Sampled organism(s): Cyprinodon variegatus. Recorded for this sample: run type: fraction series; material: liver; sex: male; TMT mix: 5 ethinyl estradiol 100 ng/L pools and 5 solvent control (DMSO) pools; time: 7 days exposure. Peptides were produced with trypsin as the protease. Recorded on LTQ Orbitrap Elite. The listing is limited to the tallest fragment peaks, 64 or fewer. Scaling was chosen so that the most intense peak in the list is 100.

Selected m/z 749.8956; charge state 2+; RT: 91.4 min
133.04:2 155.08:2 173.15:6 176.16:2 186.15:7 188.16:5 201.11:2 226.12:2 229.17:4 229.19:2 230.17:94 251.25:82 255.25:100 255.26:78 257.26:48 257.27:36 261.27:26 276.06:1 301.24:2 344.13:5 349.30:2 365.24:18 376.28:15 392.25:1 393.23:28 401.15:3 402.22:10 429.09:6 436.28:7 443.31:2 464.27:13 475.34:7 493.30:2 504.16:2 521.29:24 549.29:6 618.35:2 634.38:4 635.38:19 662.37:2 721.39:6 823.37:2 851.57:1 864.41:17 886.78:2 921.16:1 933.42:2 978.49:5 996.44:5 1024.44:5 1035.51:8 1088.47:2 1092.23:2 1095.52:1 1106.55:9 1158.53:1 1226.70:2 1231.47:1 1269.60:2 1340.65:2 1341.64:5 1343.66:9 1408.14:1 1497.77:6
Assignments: 133.04 (imm. C(cam)) | 226.12 (int(AGP)) | 230.17 (cleaved tag) | 344.13 (int(PMD)) | 365.24 (a1) | 376.28 (y1) | 393.23 (b1) | 401.15 (int(GPMD)) | 436.28 (a2) | 464.27 (b2) | 475.34 (y2) | 493.30 (a3) | 504.16 (int(PMDC[+57.0215])) | 521.29 (b3) | 618.35 (b4) | 635.38 (y3) | 864.41 (b6) | 978.49 (y6) | 996.44 (a7) | 1024.44 (b7) | 1035.51 (y7) | 1106.55 (y8)
Plausible peptides:
  [+229.1629]-YAGPMDC[+57.0215]VK[+229.1629]	0.99
Mods: a TMT 6/10/11-plex tag on the N-terminus, carbamidomethylation on C7 and a TMT 6/10/11-plex tag on K9 | Monoisotopic mass: 1497.7726 Da | Precursor error: +2.7 ppm | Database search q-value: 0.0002 | Order taken from the database: M5-D6